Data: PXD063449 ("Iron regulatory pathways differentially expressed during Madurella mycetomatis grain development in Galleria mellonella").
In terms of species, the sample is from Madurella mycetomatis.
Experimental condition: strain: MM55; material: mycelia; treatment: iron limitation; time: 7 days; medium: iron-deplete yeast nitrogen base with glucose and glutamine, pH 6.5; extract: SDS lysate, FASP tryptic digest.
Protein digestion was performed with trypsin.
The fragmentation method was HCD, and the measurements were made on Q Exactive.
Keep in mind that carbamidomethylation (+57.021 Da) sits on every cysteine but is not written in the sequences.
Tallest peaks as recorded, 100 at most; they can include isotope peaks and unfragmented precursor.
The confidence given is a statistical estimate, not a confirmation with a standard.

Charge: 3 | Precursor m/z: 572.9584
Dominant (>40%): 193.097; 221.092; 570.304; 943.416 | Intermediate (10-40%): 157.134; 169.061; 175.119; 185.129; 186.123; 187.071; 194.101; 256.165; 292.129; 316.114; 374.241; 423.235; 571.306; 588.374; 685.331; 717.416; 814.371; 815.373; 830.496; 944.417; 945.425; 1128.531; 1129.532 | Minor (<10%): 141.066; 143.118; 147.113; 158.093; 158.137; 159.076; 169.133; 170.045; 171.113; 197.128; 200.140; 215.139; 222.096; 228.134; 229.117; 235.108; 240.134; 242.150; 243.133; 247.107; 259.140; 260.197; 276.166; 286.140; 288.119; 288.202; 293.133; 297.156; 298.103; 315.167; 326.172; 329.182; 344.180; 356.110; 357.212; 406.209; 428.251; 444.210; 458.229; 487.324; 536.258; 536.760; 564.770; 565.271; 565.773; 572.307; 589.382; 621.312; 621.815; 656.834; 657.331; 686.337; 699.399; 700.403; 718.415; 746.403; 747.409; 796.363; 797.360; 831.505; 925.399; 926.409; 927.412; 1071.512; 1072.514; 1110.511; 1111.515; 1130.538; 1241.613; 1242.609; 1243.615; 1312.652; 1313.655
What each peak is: y1 (175.119); y2 (276.166); y3 (423.235); y4 (570.304); y5 (685.331); y6 (814.371); y7 (943.416); y8 (1071.512); y8^2 (536.258); y9 (1128.531); y9^2 (564.770); y10 (1241.613); y10^2 (621.312); y11 (1312.652); y11^2 (656.834); b2 (221.092); b3 (292.129); y1-NH3 (158.093); y2-NH3 (259.140); y3-NH3 (406.209); y6-H2O (796.363); y7-H2O (925.399); a2 (193.097); int(LG-CO) (143.118); int(AL-CO) (157.134); int(LG) (171.113); int(AL) (185.129); int(GK) (186.123); int(YA) (235.108); int(ALG) (242.150); int(ALA) (256.165); int(GKE-H2O) (297.156); int(GKE) (315.167); int(LGKE) (428.251); int(GKEE) (444.210); int(AL-CO) M+1 (158.137); a2 M+1 (194.101); b2 M+1 (222.096); b3 M+1 (293.133); y8^2 M+1 (536.760); y9^2 M+1 (565.271); y9^2 M+2 (565.773); y4 M+1 (571.306); y4 M+2 (572.307); y10^2 M+1 (621.815); y11^2 M+1 (657.331); y5 M+1 (686.337); y6-H2O M+1 (797.360); y6 M+1 (815.373); y7-H2O M+1 (926.409); y7-H2O M+2 (927.412); y7 M+1 (944.417); y7 M+2 (945.425); y8 M+1 (1072.514); y9 M+1 (1129.532); y9 M+2 (1130.538); y10 M+1 (1242.609); y10 M+2 (1243.615); y11 M+1 (1313.655)
Ranked matches: {"GYALALGKEEDFFTR": "almost certain"}
Formula: C79H117N19O24
Calculated monoisotopic mass: 1715.8519 Da
Mass error: +0.9 ppm
Bond coverage: 13 of 14
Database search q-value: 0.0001
Precursor neutral mass: 1715.853 Da
Residues whose order the peaks leave open: G1-Y2